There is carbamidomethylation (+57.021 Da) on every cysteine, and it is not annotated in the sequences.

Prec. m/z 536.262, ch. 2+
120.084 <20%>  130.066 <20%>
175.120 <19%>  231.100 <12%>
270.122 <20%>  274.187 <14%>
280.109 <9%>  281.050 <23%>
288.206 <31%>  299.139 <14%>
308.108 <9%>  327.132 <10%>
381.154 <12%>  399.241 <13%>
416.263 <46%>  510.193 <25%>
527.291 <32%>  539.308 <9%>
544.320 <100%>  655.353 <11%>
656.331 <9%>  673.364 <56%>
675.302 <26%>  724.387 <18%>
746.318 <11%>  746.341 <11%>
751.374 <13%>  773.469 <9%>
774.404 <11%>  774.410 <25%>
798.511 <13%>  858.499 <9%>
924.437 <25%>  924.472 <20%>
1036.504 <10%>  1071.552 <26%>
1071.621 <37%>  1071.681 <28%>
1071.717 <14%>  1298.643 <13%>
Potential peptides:
1. [-17.0265]-QWTEQQLR | 99%
Modifications: cyclisation to pyroglutamate on the N-terminus
Matched intensity: 50%
Bonds covered: 6 of 7
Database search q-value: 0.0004
Fragment ions: 175.120 y1; 231.100 internal TE; 270.122 a2; 280.109 b2-H2O; 288.206 y2; 381.154 b3-H2O; 399.241 y3-NH3; 416.263 y3; 510.193 b4-H2O; 527.291 y4-NH3; 544.320 y4; 655.353 y5-H2O; 656.331 y5-NH3; 673.364 y5; 774.410 y6

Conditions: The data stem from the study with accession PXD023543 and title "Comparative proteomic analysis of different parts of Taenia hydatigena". The biological source of the sample is Taenia hydatigena. Protease for the digest: trypsin. The spectra were recorded on TripleTOF 5600.